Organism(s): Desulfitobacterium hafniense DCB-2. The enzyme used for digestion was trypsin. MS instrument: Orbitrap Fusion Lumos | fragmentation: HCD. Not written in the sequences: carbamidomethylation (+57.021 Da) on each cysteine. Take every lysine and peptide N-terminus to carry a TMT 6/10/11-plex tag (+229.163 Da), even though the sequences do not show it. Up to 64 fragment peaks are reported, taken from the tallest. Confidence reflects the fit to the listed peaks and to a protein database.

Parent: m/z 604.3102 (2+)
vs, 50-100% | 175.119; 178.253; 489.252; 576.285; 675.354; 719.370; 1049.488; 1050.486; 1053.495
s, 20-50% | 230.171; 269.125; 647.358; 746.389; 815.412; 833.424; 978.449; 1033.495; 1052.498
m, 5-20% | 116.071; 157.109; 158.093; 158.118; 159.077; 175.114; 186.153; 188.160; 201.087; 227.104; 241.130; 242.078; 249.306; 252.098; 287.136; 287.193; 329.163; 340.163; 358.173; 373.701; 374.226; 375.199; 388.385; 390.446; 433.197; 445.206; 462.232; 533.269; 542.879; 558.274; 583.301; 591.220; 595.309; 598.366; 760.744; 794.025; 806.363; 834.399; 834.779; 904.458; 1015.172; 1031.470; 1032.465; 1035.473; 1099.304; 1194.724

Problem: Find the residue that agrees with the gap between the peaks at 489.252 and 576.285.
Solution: Taking the difference yields 87.033, in agreement with serine (S), residue mass 87.032.

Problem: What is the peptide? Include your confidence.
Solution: GSDSVASAER
How sure: secure

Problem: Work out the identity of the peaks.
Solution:
  175.119 y1
  719.370 y7
  489.252 b3
  576.285 b4
  675.354 b5
  230.171 whole tag
  833.424 b7
  746.389 b6
  815.412 b7-H2O
  647.358 a5
  1033.495 b9
  595.309 precursor-H2O++
  158.093 y1-NH3
  287.136 y2-NH3
  904.458 b8
  358.173 y3-NH3
  287.193 b1
  375.199 y3
  374.226 b2
  445.206 y4-NH3
  201.087 int. AE
  533.269 y5
  558.274 b4-H2O
  462.232 y4
  834.399 y8
  159.077 int. AS
  157.109 y1-H2O

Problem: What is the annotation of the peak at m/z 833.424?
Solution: The ion b7 accounts for m/z 833.424: the first 7 residues (GSDSVAS), charge 1+.